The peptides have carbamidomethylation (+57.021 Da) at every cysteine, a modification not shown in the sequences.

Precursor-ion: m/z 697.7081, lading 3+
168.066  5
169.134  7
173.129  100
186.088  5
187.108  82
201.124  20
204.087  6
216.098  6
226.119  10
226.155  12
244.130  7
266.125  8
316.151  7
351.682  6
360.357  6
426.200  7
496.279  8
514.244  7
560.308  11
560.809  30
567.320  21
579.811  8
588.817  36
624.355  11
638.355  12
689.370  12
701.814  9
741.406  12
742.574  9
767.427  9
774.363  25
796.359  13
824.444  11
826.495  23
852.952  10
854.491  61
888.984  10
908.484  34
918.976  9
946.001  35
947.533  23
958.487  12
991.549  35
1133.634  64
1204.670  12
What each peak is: 187.108 = y2 | 908.484 = y8 | 1133.634 = y10 | 567.320 = y10(2+) | 1204.670 = y11 | 824.444 = y15(2+) | 946.001 = y17(2+) | 201.124 = b2 | 316.151 = b3 | 774.363 = b7 | 958.487 = b9 | 173.129 = a2 | 216.098 = internal QS | 226.155 = internal PK | 244.130 = internal DK
Best candidate: TVDKDQSIAPKTTRVTYPA - 0.90
Formula: C91H151N25O31 | Precursor error: +0.8 ppm | Intensity explained: 52% | Backbone bonds with an ion: 8 of 18 | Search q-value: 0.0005 | Protein: Dolichyl-diphosphooligosaccharide--protein glycosyltransferase subunit 2 (Rpn2, Q9DBG6) | Neutral mass: 2090.102 Da | Order not shown by the fragments: T1-V2, D5-S7, P10-K11, T12-Y17, P18-A19

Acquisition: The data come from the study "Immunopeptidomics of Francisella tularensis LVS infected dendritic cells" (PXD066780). The study identifies MHC class II peptides from Francisella tularensis presented by mouse bone marrow-derived dendritic cells infected with the LVS strain or its dsbA deletion mutant, with lipopolysaccharide-stimulated uninfected cells as controls. It also compares the proteomes of in vitro cultured LVS and LVS dsbA mutant bacteria by label-free quantitation. MHC-II (I-Ab) complexes were immunoprecipitated with Y-3P antibody, acid-eluted and cleaned by SCX and C18 solid-phase extraction. Bacterial pellets were lysed in SDC and digested with Lys-C/trypsin. Nano-LC C18 reversed phase with positive-mode HCD DDA on a Q Exactive. The peptides under study were measured in the absence of a protease digestion step. The spectra were recorded on Q Exactive.